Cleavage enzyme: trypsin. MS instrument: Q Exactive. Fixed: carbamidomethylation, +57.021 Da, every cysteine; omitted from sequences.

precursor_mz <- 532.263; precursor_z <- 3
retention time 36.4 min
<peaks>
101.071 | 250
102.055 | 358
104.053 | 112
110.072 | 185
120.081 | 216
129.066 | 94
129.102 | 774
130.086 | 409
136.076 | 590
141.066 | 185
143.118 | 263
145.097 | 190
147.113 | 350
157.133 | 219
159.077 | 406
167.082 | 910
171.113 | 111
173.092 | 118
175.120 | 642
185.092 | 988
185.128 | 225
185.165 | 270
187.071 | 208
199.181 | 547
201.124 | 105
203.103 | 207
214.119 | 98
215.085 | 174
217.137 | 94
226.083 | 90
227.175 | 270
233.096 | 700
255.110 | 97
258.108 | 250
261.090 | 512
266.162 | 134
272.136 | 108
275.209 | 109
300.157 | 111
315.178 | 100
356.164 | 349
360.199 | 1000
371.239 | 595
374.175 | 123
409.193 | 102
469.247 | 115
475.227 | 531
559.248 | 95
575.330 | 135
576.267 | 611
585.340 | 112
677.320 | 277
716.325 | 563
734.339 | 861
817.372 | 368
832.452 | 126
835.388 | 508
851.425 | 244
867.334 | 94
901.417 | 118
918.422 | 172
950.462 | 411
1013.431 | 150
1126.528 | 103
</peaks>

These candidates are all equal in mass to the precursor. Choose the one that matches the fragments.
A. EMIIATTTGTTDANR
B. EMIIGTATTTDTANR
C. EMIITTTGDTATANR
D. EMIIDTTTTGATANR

Option: A; peptide: EMIIATTTGTTDANR.

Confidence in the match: 0.99
Annotated peaks: 175.120: y1, 360.199: y3, 475.227: y4, 576.267: y5, 677.320: y6, 734.339: y7, 835.388: y8, 261.090: b2, 374.175: b3, 272.136: y2-NH3, 559.248: y5-NH3, 716.325: y7-H2O, 817.372: y8-H2O, 409.193: y8-H2O²⁺, 918.422: y9-H2O, 356.164: b3-H2O, 469.247: b4-H2O, 102.055: a1, 233.096: a2, 141.066: int TG-H2O, 145.097: int AT-CO, 157.133: int IA-CO, 159.077: int TG, 173.092: int AT, 185.092: int TT-H2O, 185.128: int IA, 187.071: int DA, 199.181: int II-CO, 203.103: int TT, 227.175: int II, 104.053: imm M